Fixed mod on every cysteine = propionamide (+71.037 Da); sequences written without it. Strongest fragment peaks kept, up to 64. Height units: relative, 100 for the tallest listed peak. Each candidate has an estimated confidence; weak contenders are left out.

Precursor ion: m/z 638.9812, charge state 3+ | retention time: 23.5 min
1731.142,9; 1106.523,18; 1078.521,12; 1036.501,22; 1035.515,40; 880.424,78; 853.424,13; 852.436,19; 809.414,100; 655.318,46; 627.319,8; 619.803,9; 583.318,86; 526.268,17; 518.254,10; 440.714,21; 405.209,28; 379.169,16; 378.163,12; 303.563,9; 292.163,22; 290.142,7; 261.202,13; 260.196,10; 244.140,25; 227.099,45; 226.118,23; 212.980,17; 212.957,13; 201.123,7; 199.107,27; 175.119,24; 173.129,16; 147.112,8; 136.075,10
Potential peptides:
* SRPGQEPQPEPEPPVDR (99%)
Error: -0.7 ppm; Share of listed intensity explained: 70%; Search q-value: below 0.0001; Measured neutral mass: 1913.922 Da
Interpreted peaks: y1 at 175.119, int PQ at 226.118, b2 at 244.140, y2 at 290.142, y5 2+ at 292.163, y7 2+ at 405.209, b8 2+ at 440.714, y9 2+ at 518.254, b5 at 526.268, y5 at 583.318, a6 at 627.319, b6 at 655.318, y7 at 809.414, a8 at 852.436, b8 at 880.424, y9 at 1035.515, a10 at 1078.521, b10 at 1106.523

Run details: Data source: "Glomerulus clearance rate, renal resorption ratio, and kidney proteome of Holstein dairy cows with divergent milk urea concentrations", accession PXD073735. Origin (species): Bos taurus. Sample conditions: strain: German Holstein; material: kidney cortex and medulla; medium: total mixed ration, 15% crude protein. Proteolytic enzyme: trypsin. The instrument used was Q Exactive HF.